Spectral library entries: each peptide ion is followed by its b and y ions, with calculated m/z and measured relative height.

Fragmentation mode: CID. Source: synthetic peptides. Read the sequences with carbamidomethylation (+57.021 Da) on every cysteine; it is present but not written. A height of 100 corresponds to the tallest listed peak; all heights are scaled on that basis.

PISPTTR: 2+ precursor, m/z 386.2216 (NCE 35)
(211.144,23) <b2>
(281.153,3) <y5²⁺>
(298.176,13) <b3>
(377.214,26) <y3>
(474.267,19) <y4>
(561.299,100) <y5>
(674.383,6) <y6>

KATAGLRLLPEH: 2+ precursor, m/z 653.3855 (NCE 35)
(285.119,2) <y2>
(382.172,44) <y3>
(382.724,6) <y6²⁺>
(462.803,2) <b9²⁺>
(495.256,4) <y4>
(511.329,3) <b10²⁺>
(542.330,2) <b6>
(553.819,15) <y10²⁺>
(575.851,15) <b11²⁺>
(589.338,19) <y11²⁺>
(608.340,3) <y5>
(698.431,3) <b7>
(764.441,4) <y6>
(811.515,6) <b8>
(877.525,3) <y7>
(924.599,100) <b9>
(934.547,10) <y8>
(1005.584,6) <y9>
(1021.652,3) <b10>
(1106.632,8) <y10>
(1150.694,33) <b11>
(1177.669,5) <y11>

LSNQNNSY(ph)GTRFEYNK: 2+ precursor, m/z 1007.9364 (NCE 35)
(315.166,3) <b3>
(424.219,55) <y3>
(443.225,14) <b4>
(507.754,4) <y8²⁺>
(553.262,24) <y4>
(557.268,17) <b5>
(629.269,2) <y9²⁺>
(658.275,3) <b11²⁺>
(671.311,13) <b6>
(672.785,8) <y10²⁺>
(700.330,56) <y5>
(729.806,12) <y11²⁺>
(731.809,3) <b12²⁺>
(758.343,6) <b7>
(786.828,30) <y12²⁺>
(796.331,10) <b13²⁺>
(850.857,19) <y13²⁺>
(856.431,39) <y6>
(877.862,20) <b14²⁺>
(907.878,100) <y14²⁺>
(934.884,70) <b15²⁺>
(957.479,38) <y7>
(1014.500,42) <y8>
(1058.394,2) <b9>
(1159.442,17) <b10>
(1257.530,17) <y9>
(1315.543,33) <b11>
(1344.562,33) <y10>
(1458.605,28) <y11>
(1462.611,19) <b12>
(1572.648,26) <y12>
(1591.654,60) <b13>
(1754.717,31) <b14>
(1814.749,2) <y14>
(1868.760,7) <b15>

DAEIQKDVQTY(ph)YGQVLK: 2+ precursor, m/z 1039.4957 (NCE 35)
(316.114,6) <b3>
(359.265,5) <y3>
(429.198,8) <b4>
(450.227,1) <b8²⁺>
(487.324,17) <y4>
(526.247,1) <y8²⁺>
(544.345,19) <y5>
(557.257,8) <b5>
(564.780,3) <b10²⁺>
(590.276,5) <y9²⁺>
(639.810,1) <y10²⁺>
(685.352,8) <b6>
(686.295,9) <b11²⁺>
(697.324,2) <y11²⁺>
(707.409,36) <y6>
(761.371,23) <y12²⁺>
(767.827,6) <b12²⁺>
(796.337,8) <b13²⁺>
(800.378,36) <b7>
(825.400,3) <y13²⁺>
(860.367,10) <b14²⁺>
(881.942,45) <y14²⁺>
(899.447,42) <b8>
(909.901,23) <b15²⁺>
(946.464,13) <y15²⁺>
(950.438,34) <y7>
(966.443,13) <b16²⁺>
(981.982,100) <y16²⁺>
(1027.505,24) <b9>
(1051.486,34) <y8>
(1128.553,15) <b10>
(1179.545,4) <y9>
(1278.613,51) <y10>
(1371.583,16) <b11>
(1393.640,93) <y11>
(1521.735,31) <y12>
(1534.646,14) <b12>
(1591.668,6) <b13>
(1719.726,9) <b14>
(1762.878,2) <y14>
(1818.795,11) <b15>
(1931.879,4) <b16>

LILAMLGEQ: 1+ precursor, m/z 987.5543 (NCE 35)
(333.140,1) <y3>
(411.297,5) <b4>
(446.225,9) <y4>
(542.337,34) <b5>
(577.265,15) <y5>
(648.302,12) <y6>
(655.421,40) <b6>
(712.443,19) <b7>
(761.386,14) <y7>
(841.485,100) <b8>
(874.470,2) <y8>

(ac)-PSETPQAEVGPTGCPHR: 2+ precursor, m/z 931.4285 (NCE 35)
(312.178,1) <y2>
(356.145,4) <b3>
(409.231,14) <y3>
(457.193,15) <b4>
(554.246,6) <b5>
(555.261,2) <y10²⁺>
(569.261,4) <y4>
(590.780,2) <y11²⁺>
(626.283,12) <y5>
(654.809,2) <y12²⁺>
(682.304,2) <b6>
(703.336,69) <y13²⁺>
(727.330,3) <y6>
(753.341,35) <b7>
(818.381,8) <y15²⁺>
(824.383,43) <y7>
(844.373,5) <b16²⁺>
(861.897,3) <y16²⁺>
(881.405,100) <y8>
(882.384,36) <b8>
(980.473,41) <y9>
(981.452,19) <b9>
(1038.474,3) <b10>
(1109.516,23) <y10>
(1180.553,24) <y11>
(1293.596,4) <b13>
(1308.611,4) <y12>
(1405.664,58) <y13>
(1506.712,5) <y14>
(1687.738,5) <b16>
(1722.786,2) <y16>

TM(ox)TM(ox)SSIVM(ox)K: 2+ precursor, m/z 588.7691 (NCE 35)
(249.090,37) <b2>
(294.148,23) <y2>
(350.138,8) <b3>
(393.217,29) <y3>
(464.728,15) <y8²⁺>
(497.173,12) <b4>
(506.301,12) <y4>
(538.245,29) <y9²⁺>
(593.333,2) <y5>
(680.365,31) <y6>
(784.322,6) <b7>
(827.400,17) <y7>
(883.390,8) <b8>
(928.448,100) <y8>
(1030.425,27) <b9>